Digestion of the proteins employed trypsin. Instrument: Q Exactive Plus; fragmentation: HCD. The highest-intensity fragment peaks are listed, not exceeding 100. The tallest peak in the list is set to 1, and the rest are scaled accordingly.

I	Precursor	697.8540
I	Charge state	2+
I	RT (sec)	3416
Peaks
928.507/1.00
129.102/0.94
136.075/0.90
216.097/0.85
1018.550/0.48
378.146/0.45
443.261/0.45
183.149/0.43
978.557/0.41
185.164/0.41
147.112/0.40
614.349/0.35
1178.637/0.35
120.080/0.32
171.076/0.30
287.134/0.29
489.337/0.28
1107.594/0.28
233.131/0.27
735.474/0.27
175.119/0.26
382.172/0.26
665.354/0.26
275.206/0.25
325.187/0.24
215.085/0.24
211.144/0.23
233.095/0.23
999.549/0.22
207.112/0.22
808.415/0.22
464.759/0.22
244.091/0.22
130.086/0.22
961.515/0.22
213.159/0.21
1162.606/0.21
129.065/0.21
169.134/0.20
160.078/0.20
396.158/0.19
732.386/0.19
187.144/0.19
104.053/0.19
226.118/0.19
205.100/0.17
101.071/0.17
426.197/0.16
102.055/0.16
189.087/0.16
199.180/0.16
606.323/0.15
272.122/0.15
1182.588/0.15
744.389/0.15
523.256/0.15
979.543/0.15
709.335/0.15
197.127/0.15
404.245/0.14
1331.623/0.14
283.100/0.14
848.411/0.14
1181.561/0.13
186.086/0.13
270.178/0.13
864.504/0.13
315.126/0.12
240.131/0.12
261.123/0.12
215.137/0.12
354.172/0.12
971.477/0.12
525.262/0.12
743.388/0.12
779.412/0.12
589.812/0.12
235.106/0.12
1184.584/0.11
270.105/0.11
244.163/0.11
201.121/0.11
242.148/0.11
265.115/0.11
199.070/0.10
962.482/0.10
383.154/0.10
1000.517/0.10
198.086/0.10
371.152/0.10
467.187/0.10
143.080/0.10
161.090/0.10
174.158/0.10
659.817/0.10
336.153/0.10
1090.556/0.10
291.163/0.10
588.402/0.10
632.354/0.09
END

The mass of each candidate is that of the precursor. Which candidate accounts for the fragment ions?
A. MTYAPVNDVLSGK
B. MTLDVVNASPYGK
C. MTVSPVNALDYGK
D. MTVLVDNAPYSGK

(A)

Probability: 0.99
Annotated peaks:
* 147.112 = y1
* 291.163 = y3
* 404.245 = y4
* 732.386 = y7
* 928.507 = y9
* 464.759 = y9^2
* 999.549 = y10
* 1162.606 = y11
* 233.095 = b2
* 396.158 = b3
* 129.102 = y1-18
* 130.086 = y1-17
* 215.085 = b2-18
* 378.146 = b3-18
* 205.100 = a2
* 336.153 = int. TYA
* 426.197 = int. PVND
* 525.262 = int. PVNDV
* 104.053 = immonium M
* 136.075 = immonium Y